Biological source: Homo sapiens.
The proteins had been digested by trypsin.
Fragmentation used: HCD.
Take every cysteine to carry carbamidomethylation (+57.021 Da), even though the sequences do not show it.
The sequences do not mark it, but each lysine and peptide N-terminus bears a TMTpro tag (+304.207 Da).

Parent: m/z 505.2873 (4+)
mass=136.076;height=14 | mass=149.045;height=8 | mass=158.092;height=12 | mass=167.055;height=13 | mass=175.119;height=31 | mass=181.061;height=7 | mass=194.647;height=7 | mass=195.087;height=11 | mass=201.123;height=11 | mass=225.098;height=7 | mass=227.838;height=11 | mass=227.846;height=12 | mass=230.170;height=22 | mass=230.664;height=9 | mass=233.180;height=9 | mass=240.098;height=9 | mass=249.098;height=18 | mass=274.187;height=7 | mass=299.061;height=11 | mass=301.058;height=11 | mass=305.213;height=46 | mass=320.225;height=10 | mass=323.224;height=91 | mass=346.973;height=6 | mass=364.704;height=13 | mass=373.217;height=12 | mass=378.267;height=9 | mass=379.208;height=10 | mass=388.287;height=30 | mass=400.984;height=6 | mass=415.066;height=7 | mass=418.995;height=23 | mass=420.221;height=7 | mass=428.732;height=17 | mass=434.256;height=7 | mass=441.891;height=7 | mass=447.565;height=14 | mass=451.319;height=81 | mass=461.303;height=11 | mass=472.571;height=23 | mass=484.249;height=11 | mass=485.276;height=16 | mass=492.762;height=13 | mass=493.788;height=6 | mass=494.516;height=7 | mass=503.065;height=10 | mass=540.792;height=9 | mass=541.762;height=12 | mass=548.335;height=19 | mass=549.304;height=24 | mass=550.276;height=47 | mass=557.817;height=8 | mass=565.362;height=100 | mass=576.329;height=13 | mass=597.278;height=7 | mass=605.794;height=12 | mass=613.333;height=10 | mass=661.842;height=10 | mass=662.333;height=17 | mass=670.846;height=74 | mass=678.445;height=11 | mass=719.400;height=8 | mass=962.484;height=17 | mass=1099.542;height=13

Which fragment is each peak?
451.319 -> y1+ +K, 565.362 -> y2+ +N, 678.445 -> y3+ +L, 485.276 -> b6++, 549.304 -> b7++ +Q, 613.333 -> b8++ +Q, 670.846 -> b9++ +D, 548.335 -> y2-NH3+, 540.792 -> b7-NH3++, 661.842 -> b9-H2O++, 662.333 -> b9-NH3++, 305.213 -> cleaved tag

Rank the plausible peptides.
LQHGTQQQDLNK
Est. probability: 0.99
Next best: none in contention

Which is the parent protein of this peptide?
Telomeric repeat-binding factor 1 (TERF1, P54274), residues 326 to 337.

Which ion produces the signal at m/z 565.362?
For m/z 565.362, the assignment is y2+: the last 2 residues (NK), charge 1+.